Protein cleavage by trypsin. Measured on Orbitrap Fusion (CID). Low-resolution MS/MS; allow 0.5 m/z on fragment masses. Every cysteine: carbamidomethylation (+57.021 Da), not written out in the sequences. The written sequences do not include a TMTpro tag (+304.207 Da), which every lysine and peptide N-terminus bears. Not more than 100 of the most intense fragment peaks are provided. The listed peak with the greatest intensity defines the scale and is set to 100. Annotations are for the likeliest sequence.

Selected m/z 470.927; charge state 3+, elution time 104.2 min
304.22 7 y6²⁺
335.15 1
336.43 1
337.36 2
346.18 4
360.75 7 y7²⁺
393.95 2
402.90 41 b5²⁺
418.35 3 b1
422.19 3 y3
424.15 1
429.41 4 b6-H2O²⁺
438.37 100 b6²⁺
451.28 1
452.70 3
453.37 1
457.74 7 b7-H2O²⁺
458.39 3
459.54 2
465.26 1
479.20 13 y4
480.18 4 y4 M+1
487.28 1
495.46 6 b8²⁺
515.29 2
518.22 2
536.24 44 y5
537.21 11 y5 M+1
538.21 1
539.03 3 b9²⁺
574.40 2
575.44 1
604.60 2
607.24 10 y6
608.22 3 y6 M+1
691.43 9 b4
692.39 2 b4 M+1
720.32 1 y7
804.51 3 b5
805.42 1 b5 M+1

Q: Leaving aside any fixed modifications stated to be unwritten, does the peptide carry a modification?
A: No, none to report.

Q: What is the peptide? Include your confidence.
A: ISSVLAGGSCR
Posterior probability: 0.99
Other possibilities: none

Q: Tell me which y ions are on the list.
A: y3, y4, y5, y6 and y7.